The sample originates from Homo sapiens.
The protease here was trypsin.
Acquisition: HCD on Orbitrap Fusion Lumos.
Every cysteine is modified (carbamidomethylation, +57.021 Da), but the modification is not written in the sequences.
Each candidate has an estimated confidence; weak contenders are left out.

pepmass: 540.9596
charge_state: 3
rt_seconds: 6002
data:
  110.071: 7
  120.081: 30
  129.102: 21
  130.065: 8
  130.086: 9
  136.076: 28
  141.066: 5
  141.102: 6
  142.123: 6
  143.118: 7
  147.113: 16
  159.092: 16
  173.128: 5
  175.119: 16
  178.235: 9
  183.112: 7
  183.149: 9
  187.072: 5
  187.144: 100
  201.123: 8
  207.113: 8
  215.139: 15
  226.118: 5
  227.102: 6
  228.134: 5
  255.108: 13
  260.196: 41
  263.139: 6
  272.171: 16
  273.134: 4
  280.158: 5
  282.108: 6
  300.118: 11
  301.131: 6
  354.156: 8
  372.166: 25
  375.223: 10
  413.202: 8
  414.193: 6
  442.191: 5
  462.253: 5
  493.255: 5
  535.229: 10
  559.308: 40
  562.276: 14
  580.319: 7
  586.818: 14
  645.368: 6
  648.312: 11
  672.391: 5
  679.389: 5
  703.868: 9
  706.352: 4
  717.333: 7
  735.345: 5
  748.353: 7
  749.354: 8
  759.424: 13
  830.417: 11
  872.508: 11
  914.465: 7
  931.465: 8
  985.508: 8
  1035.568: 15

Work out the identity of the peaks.
147.113 -> y1 +K, 260.196 -> y2 +L, 375.223 -> y3 +N(deam), 462.253 -> y4 +S, 559.308 -> y5 +P, 280.158 -> y5++, 672.391 -> y6 +L, 759.424 -> y7 +S, 872.508 -> y8 +L, 1035.568 -> y9 +Y, 586.818 -> y10++ +H, 703.868 -> y12++ +SF, 215.139 -> b2 +TI, 749.354 -> b6, 129.102 -> y1-H2O, 130.086 -> y1-NH3, 931.465 -> b8-H2O, 187.144 -> a2, 173.128 -> int(IS-CO), 183.112 -> int(IS-H2O), 201.123 -> int(IS), 273.134 -> int(HY-CO), 282.108 -> int(PSN(deam)-H2O), 300.118 -> int(PSN(deam)), 301.131 -> int(HY), 354.156 -> int(SFH-H2O), 372.166 -> int(SFH), 413.202 -> int(LPSN(deam)), 535.229 -> int(SFHY), 110.071 -> Imm-H, 120.081 -> Imm-F, 136.076 -> Imm-Y

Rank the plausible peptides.
TISFHYLSLPSN(deam)LK
Confidence in the match: very high, 99%

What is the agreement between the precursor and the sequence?
By calculation the m/z is 540.9592, which means an error of +0.7 ppm.

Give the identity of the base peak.
The identity of the m/z 187.144 peak is a2: the first 2 residues (TI), charge 1+, minus CO.